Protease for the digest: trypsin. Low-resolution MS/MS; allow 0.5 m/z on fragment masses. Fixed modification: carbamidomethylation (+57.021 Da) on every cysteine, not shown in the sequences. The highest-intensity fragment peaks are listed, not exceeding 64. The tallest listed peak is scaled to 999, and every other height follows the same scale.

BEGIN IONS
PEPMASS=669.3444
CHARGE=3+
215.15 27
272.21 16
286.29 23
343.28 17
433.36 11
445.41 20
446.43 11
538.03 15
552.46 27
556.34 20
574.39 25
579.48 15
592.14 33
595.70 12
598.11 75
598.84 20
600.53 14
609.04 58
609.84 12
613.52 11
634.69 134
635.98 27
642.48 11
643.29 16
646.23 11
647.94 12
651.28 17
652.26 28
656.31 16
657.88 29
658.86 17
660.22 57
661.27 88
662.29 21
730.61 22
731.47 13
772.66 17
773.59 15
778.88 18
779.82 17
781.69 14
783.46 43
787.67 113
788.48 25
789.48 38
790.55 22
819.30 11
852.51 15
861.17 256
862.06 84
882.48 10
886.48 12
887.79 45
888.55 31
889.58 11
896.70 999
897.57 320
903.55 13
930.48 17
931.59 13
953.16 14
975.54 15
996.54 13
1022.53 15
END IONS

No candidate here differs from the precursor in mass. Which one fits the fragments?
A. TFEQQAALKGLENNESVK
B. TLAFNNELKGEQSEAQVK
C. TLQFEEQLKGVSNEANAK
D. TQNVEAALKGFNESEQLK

TLAFNNELKGEQSEAQVK, listed as B. Matched fragment ions of the b and y series: 9 for A, 18 for B, 8 for C and 4 for D.

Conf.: 99%
Matched peaks: b2 = 215.15 | b3 = 286.29 | y10++ = 552.46 | y5 = 574.39 | y16+++ = 598.11 | y11++ = 609.04 | y17+++ = 635.98 | y6 or b6 = 661.27 | y13++ = 730.61 | y14++ = 787.67 | y7 = 789.48 | y15++ = 861.17 | y16++ = 896.70